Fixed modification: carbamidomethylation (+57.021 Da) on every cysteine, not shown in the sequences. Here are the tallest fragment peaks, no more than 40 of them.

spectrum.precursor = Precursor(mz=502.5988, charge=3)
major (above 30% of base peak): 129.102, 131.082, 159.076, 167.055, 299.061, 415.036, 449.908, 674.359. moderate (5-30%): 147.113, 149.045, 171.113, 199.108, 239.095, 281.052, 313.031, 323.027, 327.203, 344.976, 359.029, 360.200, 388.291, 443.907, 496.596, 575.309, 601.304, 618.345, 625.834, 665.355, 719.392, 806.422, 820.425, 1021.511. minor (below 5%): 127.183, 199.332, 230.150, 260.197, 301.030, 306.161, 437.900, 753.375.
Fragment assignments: y1 = 147.113; y2 = 260.197; y3 = 388.291; y5 = 618.345; y6 = 719.392; y6++ = 360.200; y7 = 806.422; y10 = 1021.511; y11++ = 575.309; y12++ = 625.834; y13++ = 674.359; y13+++ = 449.908; b2 = 159.076; y1-H2O = 129.102; y13-H2O++ = 665.355; b7-H2O++ = 306.161; a2 = 131.082; prec-H2O+++ = 496.596; int(TP-CO) = 171.113; int(TP) = 199.108; int(TK) = 230.150; int(PTK) = 327.203
Candidate: GTPTKGSASTDDKLK
Confidence in the match: 99%
Elemental formula: C62H108N18O25
Theoretical neutral mass: 1504.7733 Da
Error: +0.8 ppm
Explained intensity: 60%
Bonds covered: 10 of 14
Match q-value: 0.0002
Residues whose order the peaks leave open: G1-T2, G6-A8

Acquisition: Cleavage enzyme: trypsin. Fragmentation mode: HCD.